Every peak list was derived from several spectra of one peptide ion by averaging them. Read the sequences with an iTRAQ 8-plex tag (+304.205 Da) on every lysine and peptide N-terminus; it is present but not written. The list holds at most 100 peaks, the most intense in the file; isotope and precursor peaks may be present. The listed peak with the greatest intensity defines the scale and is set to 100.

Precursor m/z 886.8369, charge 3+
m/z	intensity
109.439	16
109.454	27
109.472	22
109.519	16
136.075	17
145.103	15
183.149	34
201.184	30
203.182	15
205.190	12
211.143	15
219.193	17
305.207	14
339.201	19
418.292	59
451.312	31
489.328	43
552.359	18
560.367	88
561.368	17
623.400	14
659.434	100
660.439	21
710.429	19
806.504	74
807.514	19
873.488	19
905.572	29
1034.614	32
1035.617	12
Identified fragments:
659.43  b4+
560.37  b3+
806.50  b5+
418.29  b1+
489.33  b2+
183.15  int. PI-CO
1034.61  b7+
451.31  y1+
905.57  b6+
660.44  b4+ isotope
710.43  y4+
807.51  b5+ isotope
873.49  y5+
339.20  int. PIQ
552.36  y2+
136.08  imm(Y)
561.37  b3+ isotope
211.14  int. PI
305.21  whole tag
623.40  y3+
1035.62  b7+ isotope
Hits:
1) IAAVFVEPIQGEGGIYSATK: almost certain
Theoretical neutral mass: 2657.4890 Da
Intensity explained: 80%
Backbone bonds with an ion: 12 of 19
Protein match: Acetylornithine aminotransferase, chloroplastic/mitochondrial (WIN1, Q9M8M7)
Organism: Arabidopsis thaliana
Order not fixed by the main ion series: P8-I15

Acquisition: The biological material was derived from Arabidopsis thaliana. Fragmentation used: HCD.